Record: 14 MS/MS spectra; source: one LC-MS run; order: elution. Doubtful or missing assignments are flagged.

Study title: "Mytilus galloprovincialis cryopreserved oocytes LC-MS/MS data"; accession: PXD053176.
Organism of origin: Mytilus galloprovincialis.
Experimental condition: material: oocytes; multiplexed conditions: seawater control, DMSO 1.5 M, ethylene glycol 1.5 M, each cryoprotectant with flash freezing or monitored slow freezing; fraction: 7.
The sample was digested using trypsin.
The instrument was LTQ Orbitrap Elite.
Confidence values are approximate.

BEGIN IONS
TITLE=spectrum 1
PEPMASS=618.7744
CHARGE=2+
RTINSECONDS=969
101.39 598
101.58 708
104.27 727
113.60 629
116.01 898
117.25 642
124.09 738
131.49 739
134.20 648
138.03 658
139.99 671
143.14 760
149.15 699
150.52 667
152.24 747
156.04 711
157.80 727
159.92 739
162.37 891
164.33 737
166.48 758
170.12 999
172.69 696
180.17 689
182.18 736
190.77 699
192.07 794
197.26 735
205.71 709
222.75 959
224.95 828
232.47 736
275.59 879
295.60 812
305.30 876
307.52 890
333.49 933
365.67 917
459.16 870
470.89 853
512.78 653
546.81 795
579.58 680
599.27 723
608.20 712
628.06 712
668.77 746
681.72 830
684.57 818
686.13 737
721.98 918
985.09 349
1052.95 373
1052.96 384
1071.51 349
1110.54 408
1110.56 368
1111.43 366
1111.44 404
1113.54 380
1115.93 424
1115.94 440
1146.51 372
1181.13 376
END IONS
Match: none found

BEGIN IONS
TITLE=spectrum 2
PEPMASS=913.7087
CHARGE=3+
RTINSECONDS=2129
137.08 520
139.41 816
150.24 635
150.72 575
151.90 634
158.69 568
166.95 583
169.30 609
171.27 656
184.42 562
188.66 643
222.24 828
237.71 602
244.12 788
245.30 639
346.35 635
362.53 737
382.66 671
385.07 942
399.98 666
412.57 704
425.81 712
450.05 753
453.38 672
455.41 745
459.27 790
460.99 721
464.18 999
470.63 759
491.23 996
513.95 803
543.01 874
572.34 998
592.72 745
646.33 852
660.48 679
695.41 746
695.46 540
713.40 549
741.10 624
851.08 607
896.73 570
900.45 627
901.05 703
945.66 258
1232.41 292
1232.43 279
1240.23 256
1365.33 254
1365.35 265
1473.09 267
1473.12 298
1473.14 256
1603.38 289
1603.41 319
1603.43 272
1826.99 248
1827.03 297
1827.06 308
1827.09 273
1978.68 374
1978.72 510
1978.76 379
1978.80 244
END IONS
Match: no reliable match

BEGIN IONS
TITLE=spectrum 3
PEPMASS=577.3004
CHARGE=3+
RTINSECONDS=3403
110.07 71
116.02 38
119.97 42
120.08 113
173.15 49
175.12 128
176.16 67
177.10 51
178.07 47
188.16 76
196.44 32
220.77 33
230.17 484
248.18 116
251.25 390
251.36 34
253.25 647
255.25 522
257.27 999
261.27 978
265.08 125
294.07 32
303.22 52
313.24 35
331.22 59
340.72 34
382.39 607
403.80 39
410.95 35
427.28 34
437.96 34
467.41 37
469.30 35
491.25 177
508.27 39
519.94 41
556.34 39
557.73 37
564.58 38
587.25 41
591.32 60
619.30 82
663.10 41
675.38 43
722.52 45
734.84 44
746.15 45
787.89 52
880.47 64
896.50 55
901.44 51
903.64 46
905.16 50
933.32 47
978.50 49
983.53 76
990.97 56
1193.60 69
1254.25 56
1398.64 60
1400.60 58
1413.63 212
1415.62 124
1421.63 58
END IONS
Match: (tmt)-TC(cam)QQSGFC(cam)K(tmt)R
ID confidence: 65%
Matched peaks: 175.12 [y1] | 896.50 [y5] | 983.53 [y6] | 331.22 [b1] | 491.25 [b2] | 619.30 [b3] | 675.38 [y3-NH3] | 303.22 [a1] | 591.32 [a3] | 120.08 [imm F] | 230.17 [cleaved tag]

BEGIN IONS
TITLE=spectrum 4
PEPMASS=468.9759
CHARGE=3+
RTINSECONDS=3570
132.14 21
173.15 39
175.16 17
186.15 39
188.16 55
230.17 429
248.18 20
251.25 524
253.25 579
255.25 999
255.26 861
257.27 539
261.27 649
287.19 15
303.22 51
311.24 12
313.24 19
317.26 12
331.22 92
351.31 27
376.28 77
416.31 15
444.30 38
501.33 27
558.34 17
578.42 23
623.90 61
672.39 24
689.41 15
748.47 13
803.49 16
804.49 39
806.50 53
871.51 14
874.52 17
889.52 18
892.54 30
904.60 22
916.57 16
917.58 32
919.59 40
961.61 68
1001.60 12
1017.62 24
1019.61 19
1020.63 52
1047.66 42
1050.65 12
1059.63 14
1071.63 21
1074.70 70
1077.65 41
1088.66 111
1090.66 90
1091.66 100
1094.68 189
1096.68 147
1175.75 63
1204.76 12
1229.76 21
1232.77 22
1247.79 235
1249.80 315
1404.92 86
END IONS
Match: (tmt)-TLGGNK(tmt)K(tmt)
ID confidence: 80%
Matched peaks: 376.28 [y1] | 904.60 [y4] | 961.61 [y5] | 1074.70 [y6] | 331.22 [b1] | 444.30 [b2] | 501.33 [b3] | 558.34 [b4] | 672.39 [b5] | 303.22 [a1] | 416.31 [a2] | 1404.92 [p] | 230.17 [cleaved tag]

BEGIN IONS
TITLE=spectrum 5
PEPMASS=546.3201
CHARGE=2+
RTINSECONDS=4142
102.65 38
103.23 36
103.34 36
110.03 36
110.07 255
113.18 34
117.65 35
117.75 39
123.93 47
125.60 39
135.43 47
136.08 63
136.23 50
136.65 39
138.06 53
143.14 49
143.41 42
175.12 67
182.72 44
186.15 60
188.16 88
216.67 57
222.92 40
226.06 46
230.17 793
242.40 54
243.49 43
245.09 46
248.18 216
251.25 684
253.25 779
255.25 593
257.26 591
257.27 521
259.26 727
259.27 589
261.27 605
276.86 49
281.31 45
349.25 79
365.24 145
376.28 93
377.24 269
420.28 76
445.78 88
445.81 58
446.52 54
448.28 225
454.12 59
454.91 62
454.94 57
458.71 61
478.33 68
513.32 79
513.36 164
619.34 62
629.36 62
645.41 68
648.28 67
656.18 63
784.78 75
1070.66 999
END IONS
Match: no peptide assigned

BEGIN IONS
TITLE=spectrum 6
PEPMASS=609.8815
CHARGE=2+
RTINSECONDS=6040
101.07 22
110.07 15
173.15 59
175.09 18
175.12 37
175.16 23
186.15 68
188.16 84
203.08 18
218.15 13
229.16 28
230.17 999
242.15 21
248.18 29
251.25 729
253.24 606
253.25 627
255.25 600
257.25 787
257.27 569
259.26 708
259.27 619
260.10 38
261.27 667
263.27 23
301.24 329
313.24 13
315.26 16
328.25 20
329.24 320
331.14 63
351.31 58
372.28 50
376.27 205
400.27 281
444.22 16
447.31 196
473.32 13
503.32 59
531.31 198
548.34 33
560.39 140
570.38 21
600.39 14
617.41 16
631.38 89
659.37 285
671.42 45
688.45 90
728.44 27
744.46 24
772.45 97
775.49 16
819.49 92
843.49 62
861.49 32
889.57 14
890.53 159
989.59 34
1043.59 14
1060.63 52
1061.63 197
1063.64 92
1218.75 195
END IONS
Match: (tmt)-VAMQLAK(tmt)
ID confidence: 90%
Formula: C49[13C]8H101N11[15N]2O13S | Protein match: Filamin (MGAL_10B000650, A0A8B6DL76)
Matched peaks: 376.27 [y1] | 447.31 [y2] | 560.39 [y3] | 688.45 [y4] | 819.49 [y5] | 890.53 [y6] | 329.24 [b1] | 400.27 [b2] | 531.31 [b3] | 659.37 [b4] | 772.45 [b5] | 843.49 [b6] | 671.42 [y4-NH3] | 301.24 [a1] | 372.28 [a2] | 503.32 [a3] | 631.38 [a4] | 744.46 [a5] | 1218.75 [p] | 331.14 [int AMQ] | 444.22 [int AMQL] | 101.07 [imm Q] | 230.17 [cleaved tag]

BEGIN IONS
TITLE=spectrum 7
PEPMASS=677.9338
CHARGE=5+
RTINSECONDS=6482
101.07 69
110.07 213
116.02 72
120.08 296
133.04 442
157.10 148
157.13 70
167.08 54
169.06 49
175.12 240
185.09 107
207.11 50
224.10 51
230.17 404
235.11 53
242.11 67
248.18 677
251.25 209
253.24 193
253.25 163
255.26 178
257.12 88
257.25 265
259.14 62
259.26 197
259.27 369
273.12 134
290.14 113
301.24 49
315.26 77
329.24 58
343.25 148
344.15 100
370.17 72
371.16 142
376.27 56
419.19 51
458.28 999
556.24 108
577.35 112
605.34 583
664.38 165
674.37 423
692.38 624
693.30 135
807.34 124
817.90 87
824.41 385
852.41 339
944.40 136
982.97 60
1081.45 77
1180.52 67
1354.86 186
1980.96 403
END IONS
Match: no peptide assigned

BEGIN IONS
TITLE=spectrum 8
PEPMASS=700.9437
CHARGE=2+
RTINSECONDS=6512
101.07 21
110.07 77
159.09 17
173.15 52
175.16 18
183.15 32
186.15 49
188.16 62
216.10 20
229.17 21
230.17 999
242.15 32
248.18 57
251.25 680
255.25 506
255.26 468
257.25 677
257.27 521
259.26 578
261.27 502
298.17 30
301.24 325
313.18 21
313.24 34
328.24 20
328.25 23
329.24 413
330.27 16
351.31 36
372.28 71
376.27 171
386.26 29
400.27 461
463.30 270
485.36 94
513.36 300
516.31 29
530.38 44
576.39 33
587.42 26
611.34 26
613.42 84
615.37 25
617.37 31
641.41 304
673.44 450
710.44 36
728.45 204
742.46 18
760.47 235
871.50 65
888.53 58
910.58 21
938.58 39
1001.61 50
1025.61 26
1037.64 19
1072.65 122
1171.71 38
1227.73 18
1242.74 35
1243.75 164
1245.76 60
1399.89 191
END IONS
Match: (tmt)-VQSALLPSK(tmt)
ID confidence: 40%
Competing matches: (tmt)-VQSALPLSK(tmt), probability 10%
These differ by one swap of neighbours.
Matched peaks for the leading candidate: 376.27 [y1] | 463.30 [y2] | 673.44 [y4] | 1072.65 [y8] | 329.24 [b1] | 728.45 [b5] | 938.58 [b7] | 1025.61 [b8] | 710.44 [b5-H2O] | 301.24 [a1] | 910.58 [a7] | 298.17 [int LPS] | 101.07 [imm Q] | 230.17 [cleaved tag]

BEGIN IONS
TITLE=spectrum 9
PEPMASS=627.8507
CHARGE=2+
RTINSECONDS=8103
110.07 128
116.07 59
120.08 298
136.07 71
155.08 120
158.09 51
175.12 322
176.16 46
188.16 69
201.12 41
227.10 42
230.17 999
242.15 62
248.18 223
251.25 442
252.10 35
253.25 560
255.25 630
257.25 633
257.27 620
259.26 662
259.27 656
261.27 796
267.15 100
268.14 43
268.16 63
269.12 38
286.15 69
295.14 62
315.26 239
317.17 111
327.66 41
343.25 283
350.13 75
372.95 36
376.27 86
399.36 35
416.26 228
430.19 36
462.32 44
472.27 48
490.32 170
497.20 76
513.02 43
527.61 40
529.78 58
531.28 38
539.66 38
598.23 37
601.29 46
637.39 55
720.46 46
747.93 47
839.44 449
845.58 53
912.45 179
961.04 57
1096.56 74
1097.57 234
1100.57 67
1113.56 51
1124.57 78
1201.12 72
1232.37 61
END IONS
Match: (tmt)-LFFSDIQR
ID confidence: 85%
Formula: C56[13C]4H92N13[15N]O15 | Protein match: Low-density lipoprotein receptor-related protein 1 (Alpha-2-macroglobulin receptor) (MGAL_10B063281, A0A8B6EE81)
Matched peaks: 175.12 [y1] | 416.26 [y3] | 531.28 [y4] | 912.45 [y7] | 343.25 [b1] | 490.32 [b2] | 637.39 [b3] | 839.44 [b5] | 158.09 [y1-NH3] | 286.15 [y2-NH3] | 601.29 [y5-NH3] | 315.26 [a1] | 462.32 [a2] | 350.13 [int FSD] | 497.20 [int FFSD] | 120.08 [imm F] | 230.17 [cleaved tag]

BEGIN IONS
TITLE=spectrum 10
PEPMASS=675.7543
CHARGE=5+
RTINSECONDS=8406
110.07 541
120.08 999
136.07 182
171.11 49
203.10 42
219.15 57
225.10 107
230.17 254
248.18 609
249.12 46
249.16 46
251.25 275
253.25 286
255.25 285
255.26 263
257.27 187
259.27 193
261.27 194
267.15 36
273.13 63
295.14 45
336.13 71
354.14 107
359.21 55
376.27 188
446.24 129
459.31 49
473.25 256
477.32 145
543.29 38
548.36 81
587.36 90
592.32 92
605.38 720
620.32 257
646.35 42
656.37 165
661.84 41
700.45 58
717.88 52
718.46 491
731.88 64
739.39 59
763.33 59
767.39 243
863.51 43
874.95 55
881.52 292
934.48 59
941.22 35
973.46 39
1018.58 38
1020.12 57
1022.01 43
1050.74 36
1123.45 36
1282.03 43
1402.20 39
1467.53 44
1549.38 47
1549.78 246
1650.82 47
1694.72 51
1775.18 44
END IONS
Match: (tmt)-ESGPTFVGDEWSEPK(tmt)LM(ox)EYLGATK(tmt)
ID confidence: 90%
Formula: C144[13C]12H239N30[15N]3O47S
Matched peaks: 376.27 [y1] | 477.32 [y2] | 548.36 [y3] | 605.38 [y4] | 718.46 [y5] | 881.52 [y6] | 359.21 [b1] | 446.24 [b2] | 459.31 [y2-H2O] | 587.36 [y4-H2O] | 700.45 [y5-H2O] | 863.51 [y6-H2O] | 120.08 [imm F] | 136.07 [imm Y] | 230.17 [cleaved tag]

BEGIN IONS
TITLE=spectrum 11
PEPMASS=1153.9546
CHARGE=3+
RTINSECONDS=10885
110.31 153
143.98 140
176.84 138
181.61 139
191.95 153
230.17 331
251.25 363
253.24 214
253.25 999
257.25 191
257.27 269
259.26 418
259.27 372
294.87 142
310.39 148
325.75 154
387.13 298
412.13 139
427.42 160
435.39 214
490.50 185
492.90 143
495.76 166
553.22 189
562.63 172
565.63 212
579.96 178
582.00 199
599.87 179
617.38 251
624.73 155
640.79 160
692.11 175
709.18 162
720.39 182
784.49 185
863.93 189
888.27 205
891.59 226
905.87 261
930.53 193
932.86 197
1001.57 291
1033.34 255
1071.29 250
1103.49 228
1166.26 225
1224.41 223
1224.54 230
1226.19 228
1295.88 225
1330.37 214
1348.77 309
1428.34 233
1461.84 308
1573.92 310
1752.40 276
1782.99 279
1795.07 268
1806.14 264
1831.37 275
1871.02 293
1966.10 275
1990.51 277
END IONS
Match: (tmt)-FLK(tmt)EDGISIPC(cam)EYTSFLAPLQSEK(tmt)
ID confidence: 60%
Matched peaks: 930.53 [y6] | 1001.57 [y7] | 1348.77 [b8] | 1461.84 [b9] | 230.17 [cleaved tag]

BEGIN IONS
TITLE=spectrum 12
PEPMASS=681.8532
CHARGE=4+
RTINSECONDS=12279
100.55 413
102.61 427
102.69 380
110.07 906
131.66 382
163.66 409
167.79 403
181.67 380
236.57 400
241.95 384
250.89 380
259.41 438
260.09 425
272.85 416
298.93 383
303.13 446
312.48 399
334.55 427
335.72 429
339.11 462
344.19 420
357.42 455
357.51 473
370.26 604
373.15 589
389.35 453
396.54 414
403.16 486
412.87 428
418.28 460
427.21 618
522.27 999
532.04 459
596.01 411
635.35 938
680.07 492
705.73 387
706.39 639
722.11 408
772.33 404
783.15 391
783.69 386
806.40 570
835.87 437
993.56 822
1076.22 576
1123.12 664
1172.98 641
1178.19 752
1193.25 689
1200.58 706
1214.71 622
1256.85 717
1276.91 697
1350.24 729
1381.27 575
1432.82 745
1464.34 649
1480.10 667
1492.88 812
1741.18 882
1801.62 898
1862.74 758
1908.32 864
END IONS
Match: no confident match

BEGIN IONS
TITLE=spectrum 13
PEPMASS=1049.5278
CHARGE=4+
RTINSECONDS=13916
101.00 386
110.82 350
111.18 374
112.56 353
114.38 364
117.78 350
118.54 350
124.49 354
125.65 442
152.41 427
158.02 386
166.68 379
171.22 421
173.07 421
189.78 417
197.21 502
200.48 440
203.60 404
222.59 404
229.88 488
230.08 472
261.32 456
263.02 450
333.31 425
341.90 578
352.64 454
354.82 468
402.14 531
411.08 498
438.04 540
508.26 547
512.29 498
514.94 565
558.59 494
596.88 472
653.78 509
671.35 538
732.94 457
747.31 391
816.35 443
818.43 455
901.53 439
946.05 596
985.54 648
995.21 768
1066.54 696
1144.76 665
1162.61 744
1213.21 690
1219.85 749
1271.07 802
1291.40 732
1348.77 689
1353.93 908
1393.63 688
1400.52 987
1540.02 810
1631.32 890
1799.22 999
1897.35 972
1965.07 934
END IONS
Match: no peptide assigned

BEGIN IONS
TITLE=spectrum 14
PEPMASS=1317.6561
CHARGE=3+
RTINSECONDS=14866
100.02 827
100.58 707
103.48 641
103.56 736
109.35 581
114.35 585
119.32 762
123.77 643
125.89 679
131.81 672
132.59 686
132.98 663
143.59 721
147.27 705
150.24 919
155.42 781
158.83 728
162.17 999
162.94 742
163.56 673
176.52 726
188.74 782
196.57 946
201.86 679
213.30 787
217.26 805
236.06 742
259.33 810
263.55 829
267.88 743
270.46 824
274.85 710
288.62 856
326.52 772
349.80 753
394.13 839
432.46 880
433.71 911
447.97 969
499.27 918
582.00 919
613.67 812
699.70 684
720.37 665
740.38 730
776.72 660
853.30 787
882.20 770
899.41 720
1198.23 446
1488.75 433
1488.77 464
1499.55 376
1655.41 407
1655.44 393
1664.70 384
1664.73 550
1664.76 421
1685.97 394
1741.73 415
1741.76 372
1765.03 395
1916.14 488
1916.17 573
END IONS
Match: none found